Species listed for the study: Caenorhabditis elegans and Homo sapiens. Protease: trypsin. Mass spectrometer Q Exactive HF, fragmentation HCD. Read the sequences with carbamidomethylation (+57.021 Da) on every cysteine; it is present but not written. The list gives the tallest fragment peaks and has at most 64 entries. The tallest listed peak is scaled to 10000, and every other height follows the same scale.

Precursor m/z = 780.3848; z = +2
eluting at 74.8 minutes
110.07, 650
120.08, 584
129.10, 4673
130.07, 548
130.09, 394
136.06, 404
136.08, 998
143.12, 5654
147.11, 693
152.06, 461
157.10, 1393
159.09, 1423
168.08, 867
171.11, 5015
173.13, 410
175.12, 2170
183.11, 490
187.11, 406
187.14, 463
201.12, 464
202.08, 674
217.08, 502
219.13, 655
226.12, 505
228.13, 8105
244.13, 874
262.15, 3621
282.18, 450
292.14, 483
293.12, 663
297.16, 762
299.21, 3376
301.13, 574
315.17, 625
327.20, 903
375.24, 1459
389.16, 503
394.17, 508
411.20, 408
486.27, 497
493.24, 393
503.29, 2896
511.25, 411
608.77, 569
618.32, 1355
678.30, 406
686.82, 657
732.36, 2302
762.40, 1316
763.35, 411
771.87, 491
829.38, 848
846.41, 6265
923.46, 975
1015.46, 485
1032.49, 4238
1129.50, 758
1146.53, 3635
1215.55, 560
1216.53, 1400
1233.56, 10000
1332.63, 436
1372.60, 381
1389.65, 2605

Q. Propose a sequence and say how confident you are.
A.
1. AVGVSNWNNDQISR (prob. 99%)

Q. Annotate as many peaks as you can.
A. 129.10 is int(VG-CO), 143.12 is a2, 157.10 is int(VG), 159.09 is Imm-W, 171.11 is b2, 173.13 is int(IS-CO), 175.12 is y1, 183.11 is int(IS-H2O), 187.11 is int(VS), 201.12 is int(IS), 202.08 is int(SN), 226.12 is int(GVS-H2O), 228.13 is b3, 244.13 is int(GVS), 262.15 is y2, 299.21 is a4, 301.13 is int(NW), 327.20 is b4, 375.24 is y3, 486.27 is y4-NH3, 503.29 is y4, 511.25 is b6-NH3, 608.77 is y10-NH3++, 618.32 is y5, 686.82 is y12-NH3++, 732.36 is y6, 771.87 is parent-NH3++, 829.38 is y7-NH3, 846.41 is y7, 1015.46 is y8-NH3, 1032.49 is y8, 1129.50 is y9-NH3, 1146.53 is y9, 1215.55 is y10-H2O, 1216.53 is y10-NH3, 1233.56 is y10, 1332.63 is y11, 1389.65 is y12

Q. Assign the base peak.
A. For m/z 1233.56, the assignment is y10: the last 10 residues (SNWNNDQISR), charge 1+.

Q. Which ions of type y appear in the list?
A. y1, y2, y3, y4, y5, y6, y7, y8, y9, y10, y11 and y12.

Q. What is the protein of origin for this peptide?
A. NADP-dependent oxidoreductase domain-containing protein (C07D8.6, P91020, Caenorhabditis elegans), residues 149 to 162.

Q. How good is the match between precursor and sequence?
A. The expected m/z is 780.3817, making the error +4.0 ppm.